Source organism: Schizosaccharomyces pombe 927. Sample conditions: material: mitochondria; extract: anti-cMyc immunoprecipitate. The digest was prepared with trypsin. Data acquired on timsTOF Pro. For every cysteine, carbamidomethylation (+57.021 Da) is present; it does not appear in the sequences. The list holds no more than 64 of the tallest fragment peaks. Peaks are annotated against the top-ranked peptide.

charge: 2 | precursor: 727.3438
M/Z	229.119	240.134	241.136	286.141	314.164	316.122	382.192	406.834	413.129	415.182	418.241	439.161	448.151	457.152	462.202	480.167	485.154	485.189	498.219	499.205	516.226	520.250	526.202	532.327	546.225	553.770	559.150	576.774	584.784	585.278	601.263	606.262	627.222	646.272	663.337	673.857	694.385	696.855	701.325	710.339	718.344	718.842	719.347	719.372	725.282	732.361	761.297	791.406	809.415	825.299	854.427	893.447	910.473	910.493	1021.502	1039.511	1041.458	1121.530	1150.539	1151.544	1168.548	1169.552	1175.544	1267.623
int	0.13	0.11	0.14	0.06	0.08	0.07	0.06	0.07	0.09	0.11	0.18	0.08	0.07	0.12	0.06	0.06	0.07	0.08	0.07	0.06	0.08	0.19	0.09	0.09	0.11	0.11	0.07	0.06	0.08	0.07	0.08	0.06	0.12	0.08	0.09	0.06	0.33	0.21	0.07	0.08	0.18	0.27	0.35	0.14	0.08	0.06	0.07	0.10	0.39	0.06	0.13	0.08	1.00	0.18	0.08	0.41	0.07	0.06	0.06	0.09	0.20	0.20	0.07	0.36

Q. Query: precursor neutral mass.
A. Using (m/z − 1.00728) × 2, the mass is 1452.673 Da.

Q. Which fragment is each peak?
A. 229.119: internal VE, 286.141: b3, 415.182: b4, 418.241: y3, 520.250: y8++, 584.784: y9++, 694.385: y5, 718.344: precursor-H2O++, 718.842: precursor-NH3++, 719.347: precursor-NH3++ 13C, 791.406: y6-H2O, 809.415: y6, 893.447: y7-NH3, 910.473: y7, 1021.502: y8-H2O, 1039.511: y8, 1150.539: y9-H2O, 1151.544: y9-NH3, 1168.548: y9, 1169.552: y9 13C, 1175.544: b10-NH3, 1267.623: y10

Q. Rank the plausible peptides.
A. EGVEETDYLRDK, probability 0.99

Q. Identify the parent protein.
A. ABC1 family protein C10F6.14c (SPAC10F6.14c, O42653), residues 269 to 280.

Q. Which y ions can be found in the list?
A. y3, y5, y6, y7, y8, y9 and y10.